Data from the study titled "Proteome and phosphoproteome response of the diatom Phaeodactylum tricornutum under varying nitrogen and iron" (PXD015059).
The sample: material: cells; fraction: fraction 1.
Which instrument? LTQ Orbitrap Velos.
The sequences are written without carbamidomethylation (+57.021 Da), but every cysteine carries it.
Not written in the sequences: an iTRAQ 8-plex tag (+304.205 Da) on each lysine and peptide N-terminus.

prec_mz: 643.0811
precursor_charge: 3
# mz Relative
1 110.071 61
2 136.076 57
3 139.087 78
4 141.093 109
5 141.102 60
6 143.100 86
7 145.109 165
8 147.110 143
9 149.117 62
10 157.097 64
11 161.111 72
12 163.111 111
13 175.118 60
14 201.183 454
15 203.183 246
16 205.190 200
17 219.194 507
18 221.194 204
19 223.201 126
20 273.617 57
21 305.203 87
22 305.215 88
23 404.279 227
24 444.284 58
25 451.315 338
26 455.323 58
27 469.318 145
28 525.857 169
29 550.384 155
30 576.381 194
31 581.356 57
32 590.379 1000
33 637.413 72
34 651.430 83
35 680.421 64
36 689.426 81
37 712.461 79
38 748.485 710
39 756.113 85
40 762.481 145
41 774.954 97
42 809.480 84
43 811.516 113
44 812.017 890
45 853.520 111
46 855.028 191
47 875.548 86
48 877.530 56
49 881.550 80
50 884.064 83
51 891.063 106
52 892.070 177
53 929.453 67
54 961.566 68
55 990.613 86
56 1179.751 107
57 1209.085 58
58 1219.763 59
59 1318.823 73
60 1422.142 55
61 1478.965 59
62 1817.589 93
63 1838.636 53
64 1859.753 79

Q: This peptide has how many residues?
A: The peptide is 9 residues long.

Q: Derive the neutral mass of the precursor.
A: 1926.221 Da. Working: subtract the proton mass 1.00728 from the m/z, then multiply by 3.

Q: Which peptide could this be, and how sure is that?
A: VTKLEPTVK
How sure: 0.99

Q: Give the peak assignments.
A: 451.315 y1 +K | 550.384 y2 +V | 651.430 y3 +T | 748.485 y4 +P | 877.530 y5 +E | 990.613 y6 +L | 762.481 y8++ +TK | 404.279 b1 +V | 469.318 b3++ +TK | 525.857 b4++ +L | 1179.751 b5 +E | 590.379 b5++ | 689.426 b7++ +PT | 680.421 b7-H2O++ | 637.413 parent-NH3+++ | 305.215 whole tag

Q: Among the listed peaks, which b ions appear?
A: b1, b3, b4, b5 and b7.

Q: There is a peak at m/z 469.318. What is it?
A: The identity of the m/z 469.318 peak is b3++: the first 3 residues (VTK), charge 2+.

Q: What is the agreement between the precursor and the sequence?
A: Expected m/z 643.0833; deviation -3.5 ppm.

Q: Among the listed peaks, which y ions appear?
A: y1, y2, y3, y4, y5, y6 and y8.